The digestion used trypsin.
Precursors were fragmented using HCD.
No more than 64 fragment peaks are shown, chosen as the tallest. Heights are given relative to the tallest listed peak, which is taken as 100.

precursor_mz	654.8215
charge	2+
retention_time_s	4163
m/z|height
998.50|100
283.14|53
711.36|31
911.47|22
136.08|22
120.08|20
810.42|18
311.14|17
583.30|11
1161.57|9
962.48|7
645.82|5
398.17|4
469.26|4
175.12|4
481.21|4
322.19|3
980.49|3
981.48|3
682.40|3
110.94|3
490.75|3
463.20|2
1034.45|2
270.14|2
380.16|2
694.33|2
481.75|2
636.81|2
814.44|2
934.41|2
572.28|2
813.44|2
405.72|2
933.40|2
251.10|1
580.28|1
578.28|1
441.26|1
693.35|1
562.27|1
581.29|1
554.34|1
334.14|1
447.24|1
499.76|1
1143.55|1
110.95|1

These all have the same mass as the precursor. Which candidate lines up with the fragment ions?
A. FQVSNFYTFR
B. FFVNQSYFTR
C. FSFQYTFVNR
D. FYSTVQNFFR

Answer D: FYSTVQNFFR. Matching the b and y ions to the spectrum gives 4 for A, 3 for B, 3 for C and 14 for D.

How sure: 99%
Peaks accounted for: Imm-F = 120.08 | Imm-Y = 136.08 | y1 = 175.12 | internal YS = 251.10 | a2 = 283.14 | b2 = 311.14 | y2 = 322.19 | b3-H2O = 380.16 | b3 = 398.17 | y6^2 = 405.72 | y7-H2O^2 = 447.24 | y3 = 469.26 | b4-H2O = 481.21 | y8-H2O^2 = 490.75 | y8^2 = 499.76 | y9-H2O^2 = 572.28 | b5-H2O = 580.28 | y9^2 = 581.29 | y4 = 583.30 | parent-H2O^2 = 645.82 | y5-NH3 = 694.33 | y5 = 711.36 | y6 = 810.42 | y7 = 911.47 | y8-H2O = 980.49 | y8-NH3 = 981.48 | y8 = 998.50 | y9-H2O = 1143.55 | y9 = 1161.57